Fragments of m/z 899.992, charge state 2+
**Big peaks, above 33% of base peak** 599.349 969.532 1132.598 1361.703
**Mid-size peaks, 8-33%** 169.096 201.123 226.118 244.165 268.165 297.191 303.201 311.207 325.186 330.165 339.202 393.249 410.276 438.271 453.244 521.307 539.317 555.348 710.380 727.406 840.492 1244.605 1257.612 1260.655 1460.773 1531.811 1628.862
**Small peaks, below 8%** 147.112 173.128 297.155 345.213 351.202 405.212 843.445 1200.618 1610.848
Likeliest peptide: IGPAVTQYEIQPAQGVK
Confidence in the match: 99%
Alternative assignments: -
Elemental formula: C81H131N21O25 | Monoisotopic mass: 1797.9625 Da | Share of listed intensity explained: 84% | Bonds covered: 13 of 16 | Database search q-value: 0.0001 | Source protein: DNA translocase FtsK (ftsK, P64164) | Position in protein: 367-383 | Taxon: Staphylococcus aureus | Neutral mass: 1797.969 Da
Fragment annotation: 147.112 y1 | 169.096 internal PA | 226.118 internal QP | 268.165 b3 | 297.155 internal QPA | 303.201 y3 | 311.207 a4 | 325.186 internal GPAV | 339.202 b4 | 410.276 a5 | 438.271 b5 | 453.244 internal PAQGV | 521.307 b6-H2O | 539.317 b6 | 599.349 y6 | 710.380 y7-NH3 | 727.406 y7 | 840.492 y8 | 843.445 y16++ | 969.532 y9 | 1132.598 y10 | 1200.618 b11 | 1260.655 y11 | 1361.703 y12 | 1460.773 y13 | 1531.811 y14 | 1610.848 y15-H2O | 1628.862 y15
Further peaks fit a co-eluting peptide: SIEVISEAHDYPITPK/2 at m/z 899.97, with 201.123 b2 | 244.165 y2 | 330.165 b3 | 345.213 y3 | 555.348 y5 | 1257.612 y11

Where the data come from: The origin of the sample is Staphylococcus aureus. Conditions of this sample: extract: insoluble protein fraction, trypsin digest. Proteolysis was carried out with trypsin. Measured on Q Exactive.